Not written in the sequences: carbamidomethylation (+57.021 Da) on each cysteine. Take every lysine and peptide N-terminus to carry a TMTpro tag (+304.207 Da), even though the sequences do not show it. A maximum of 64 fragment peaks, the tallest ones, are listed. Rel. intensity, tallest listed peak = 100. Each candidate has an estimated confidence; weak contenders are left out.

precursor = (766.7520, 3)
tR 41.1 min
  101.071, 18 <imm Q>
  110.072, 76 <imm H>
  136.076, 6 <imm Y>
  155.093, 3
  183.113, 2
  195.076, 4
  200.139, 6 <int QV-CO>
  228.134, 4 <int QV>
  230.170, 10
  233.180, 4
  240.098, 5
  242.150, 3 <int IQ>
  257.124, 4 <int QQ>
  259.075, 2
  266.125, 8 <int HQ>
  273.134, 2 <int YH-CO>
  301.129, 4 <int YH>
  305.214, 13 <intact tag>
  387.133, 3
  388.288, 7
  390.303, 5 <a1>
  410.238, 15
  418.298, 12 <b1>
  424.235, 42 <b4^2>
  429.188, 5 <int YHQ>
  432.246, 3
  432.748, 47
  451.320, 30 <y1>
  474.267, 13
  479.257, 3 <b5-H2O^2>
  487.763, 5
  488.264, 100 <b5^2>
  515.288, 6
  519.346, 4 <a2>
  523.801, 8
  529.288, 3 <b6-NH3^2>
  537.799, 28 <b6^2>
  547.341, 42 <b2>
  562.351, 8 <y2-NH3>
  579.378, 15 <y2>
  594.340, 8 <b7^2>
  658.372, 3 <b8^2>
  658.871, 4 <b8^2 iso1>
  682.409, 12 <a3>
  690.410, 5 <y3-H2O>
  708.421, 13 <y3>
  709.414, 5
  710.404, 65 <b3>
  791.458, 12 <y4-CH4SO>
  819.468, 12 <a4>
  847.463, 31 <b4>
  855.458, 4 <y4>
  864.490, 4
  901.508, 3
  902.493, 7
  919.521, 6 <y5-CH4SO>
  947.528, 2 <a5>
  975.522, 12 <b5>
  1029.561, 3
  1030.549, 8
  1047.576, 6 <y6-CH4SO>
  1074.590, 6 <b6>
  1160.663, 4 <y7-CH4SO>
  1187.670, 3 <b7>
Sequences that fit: {"LEYHQVIQQM[Oxidation]EQK": "99%"}
Chemical formula: C89[13C]14H166N22[15N]4O30S | Precursor mass error: +0.3 ppm | Share of listed intensity explained: 79% | Backbone bonds with an ion: 12 of 12 | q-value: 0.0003 | Protein match: Nucleobindin-2 (NUCB2, P80303) | Position in protein: 387-399 | Organism: Homo sapiens

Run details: Sampled organism(s): Homo sapiens. PC3 cells treated with gemfibrozil or DMSO, heat-challenged at several temperatures, soluble proteins digested, TMT16 labelled and pooled per temperature, fractionated offline, analysed on a Q Exactive. The sample: strain: PC3; fraction: 12. Cleavage enzyme: trypsin. The peptide ions were fragmented by HCD; the mass spectrometer was Q Exactive.